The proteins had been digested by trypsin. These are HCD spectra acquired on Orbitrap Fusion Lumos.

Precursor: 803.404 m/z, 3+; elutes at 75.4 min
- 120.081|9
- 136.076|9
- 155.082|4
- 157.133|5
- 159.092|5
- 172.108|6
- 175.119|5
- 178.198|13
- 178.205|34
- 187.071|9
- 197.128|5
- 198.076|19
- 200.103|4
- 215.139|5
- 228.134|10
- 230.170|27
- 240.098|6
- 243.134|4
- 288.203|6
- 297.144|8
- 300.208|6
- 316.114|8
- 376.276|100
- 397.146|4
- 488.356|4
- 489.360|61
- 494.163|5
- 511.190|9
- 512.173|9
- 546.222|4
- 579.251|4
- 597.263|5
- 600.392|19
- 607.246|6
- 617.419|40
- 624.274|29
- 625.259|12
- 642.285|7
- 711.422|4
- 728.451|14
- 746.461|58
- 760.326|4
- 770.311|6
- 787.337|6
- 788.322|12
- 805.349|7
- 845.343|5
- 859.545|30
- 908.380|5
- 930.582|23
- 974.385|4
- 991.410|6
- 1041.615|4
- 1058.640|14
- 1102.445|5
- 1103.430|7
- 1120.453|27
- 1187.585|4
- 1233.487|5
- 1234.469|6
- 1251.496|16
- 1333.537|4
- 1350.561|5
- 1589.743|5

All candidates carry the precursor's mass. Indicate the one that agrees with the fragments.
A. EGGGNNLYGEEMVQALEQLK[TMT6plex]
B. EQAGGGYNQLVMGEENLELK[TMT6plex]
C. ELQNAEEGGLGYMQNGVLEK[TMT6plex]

Option: A; peptide: EGGGNNLYGEEMVQALEQLK[TMT6plex]. Count of matched b and y ions: 14 for A, 2 for B and 2 for C.

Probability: 0.99
Identified fragments: 376.276 y1, 489.360 y2, 746.461 y4, 617.419 y3, 859.545 y5, 624.274 b7-H2O, 1120.453 b11, 230.170 intact tag, 930.582 y6, 600.392 y3-NH3, 1251.496 b12, 728.451 y4-H2O, 1058.640 y7, 625.259 b7-NH3, 788.322 b8-NH3, 228.134 NL internal, 512.173 b6-NH3, 511.190 b6-H2O, 136.076 imm(Y), 187.071 b2, 316.114 GEE internal, 1103.430 b11-NH3, 805.349 b8, 642.285 b7, 1234.469 b12-NH3, 991.410 b10, 787.337 b8-H2O, 172.108 QA-CO internal, 1233.487 b12-H2O, 215.139 LE-CO internal, 1102.445 b11-H2O, 1350.561 b13, 845.343 b9-NH3, 1041.615 y7-NH3, 243.134 LE internal, 200.103 QA internal, 974.385 b10-NH3, 397.146 b5-H2O, 1333.537 b13-NH3